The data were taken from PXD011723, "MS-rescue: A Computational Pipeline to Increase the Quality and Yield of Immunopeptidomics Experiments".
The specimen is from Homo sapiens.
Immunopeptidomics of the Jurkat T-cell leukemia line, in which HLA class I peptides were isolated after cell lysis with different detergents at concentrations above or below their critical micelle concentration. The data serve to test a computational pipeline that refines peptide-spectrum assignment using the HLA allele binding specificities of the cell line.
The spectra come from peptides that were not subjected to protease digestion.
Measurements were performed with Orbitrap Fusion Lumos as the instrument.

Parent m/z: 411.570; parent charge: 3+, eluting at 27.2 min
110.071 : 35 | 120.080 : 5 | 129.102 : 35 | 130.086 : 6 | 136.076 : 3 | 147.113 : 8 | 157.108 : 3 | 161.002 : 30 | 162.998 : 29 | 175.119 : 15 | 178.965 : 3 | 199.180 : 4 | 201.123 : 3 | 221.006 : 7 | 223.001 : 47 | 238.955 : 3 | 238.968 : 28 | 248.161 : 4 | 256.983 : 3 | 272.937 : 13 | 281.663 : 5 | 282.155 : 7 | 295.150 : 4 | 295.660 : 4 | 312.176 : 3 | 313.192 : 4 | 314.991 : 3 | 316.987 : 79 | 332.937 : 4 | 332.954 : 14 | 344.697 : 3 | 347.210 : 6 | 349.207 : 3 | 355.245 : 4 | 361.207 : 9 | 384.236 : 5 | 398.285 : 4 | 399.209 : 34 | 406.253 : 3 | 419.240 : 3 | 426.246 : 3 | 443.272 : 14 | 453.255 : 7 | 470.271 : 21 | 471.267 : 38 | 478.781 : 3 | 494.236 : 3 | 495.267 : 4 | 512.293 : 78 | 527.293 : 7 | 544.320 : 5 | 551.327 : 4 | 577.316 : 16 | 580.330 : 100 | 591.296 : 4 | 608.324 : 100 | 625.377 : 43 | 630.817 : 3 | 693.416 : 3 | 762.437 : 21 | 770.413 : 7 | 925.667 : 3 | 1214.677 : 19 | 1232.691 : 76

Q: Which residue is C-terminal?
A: R = arginine.

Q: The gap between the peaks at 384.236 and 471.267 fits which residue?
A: For a gap of 87.031, the match is serine (S), with residue mass 87.032.

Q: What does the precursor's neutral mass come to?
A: 1231.688 Da, calculated as (m/z − 1.00728) × 3.

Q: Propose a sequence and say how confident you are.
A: RLNSHLLSHR
Reliability: very high

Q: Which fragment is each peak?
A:
- immonium H, 110.07
- y1-H2O, 157.11
- y1, 175.12
- y2-NH3, 295.15
- b5-H2O++, 295.66
- y2, 312.18
- y5++, 313.19
- b6++, 361.21
- b3, 384.24
- y3, 399.21
- a4, 443.27
- b4-H2O, 453.26
- b4, 471.27
- y4-NH3, 495.27
- y4, 512.29
- a5, 580.33
- b5-NH3, 591.30
- b5, 608.32
- y5, 625.38
- y6, 762.44
- p, 1232.69
Probably mixed in: RVVDGKDLTTK (3+), giving y1 147.11, y2 248.16, y3 349.21, b3 355.25, b4 470.27, b5 527.29, y5 577.32, b7 770.41